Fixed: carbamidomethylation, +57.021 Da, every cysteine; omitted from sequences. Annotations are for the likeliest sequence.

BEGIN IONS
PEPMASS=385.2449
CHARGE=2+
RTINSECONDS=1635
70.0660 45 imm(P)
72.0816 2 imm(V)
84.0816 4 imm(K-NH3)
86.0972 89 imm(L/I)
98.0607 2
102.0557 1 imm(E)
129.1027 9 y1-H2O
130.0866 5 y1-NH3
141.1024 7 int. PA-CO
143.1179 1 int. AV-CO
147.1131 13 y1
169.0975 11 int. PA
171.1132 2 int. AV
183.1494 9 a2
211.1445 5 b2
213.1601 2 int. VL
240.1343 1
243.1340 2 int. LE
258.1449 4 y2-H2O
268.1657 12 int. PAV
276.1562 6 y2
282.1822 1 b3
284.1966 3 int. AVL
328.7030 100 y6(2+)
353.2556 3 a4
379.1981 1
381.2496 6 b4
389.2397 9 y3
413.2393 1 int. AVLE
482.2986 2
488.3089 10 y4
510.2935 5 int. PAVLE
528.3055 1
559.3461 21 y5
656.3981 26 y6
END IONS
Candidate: LPAVLEK - firm, 99%
Mods: none
Theoretical neutral mass: 768.4745 Da
Intensity explained: 98%
Protein's organism: Photorhabdus laumondii
Measured neutral mass: 768.475 Da

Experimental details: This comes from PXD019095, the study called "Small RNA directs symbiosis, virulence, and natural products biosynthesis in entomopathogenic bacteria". The analysed material came from Photorhabdus laumondii. Digestion enzyme: trypsin. Measured on Q Exactive.